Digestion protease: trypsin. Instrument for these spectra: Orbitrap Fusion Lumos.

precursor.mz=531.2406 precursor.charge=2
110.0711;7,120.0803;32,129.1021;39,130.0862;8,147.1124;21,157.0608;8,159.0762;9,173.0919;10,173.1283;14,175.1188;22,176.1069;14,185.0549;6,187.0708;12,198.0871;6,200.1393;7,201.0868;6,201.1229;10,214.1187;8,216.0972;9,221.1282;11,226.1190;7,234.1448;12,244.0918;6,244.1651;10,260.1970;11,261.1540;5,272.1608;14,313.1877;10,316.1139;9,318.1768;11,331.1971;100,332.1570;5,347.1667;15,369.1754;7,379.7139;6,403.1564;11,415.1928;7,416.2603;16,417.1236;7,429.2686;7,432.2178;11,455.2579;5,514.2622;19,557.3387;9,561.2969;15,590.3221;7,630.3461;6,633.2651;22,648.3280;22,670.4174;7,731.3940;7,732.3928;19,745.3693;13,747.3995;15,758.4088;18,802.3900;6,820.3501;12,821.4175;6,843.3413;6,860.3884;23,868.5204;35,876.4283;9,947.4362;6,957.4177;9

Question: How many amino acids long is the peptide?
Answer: 10 residues.

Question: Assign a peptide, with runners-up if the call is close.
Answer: NSDDDAIPSK [confident]

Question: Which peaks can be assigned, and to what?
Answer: 129.1021 (y1-H2O), 130.0862 (y1-NH3), 147.1124 (y1), 185.0549 (b2-NH3), 234.1448 (y2), 313.1877 (y3-H2O), 331.1971 (y3), 417.1236 (DDDA internal), 630.3461 (y6), 745.3693 (y7), 860.3884 (y8), 947.4362 (y9)

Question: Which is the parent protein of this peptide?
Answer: Peptidase M20 dimerisation domain-containing protein (g.20345, A0A1B6FBB2, Cuerna arida), residues 266 to 275 (other genes whose proteins hold it: 1).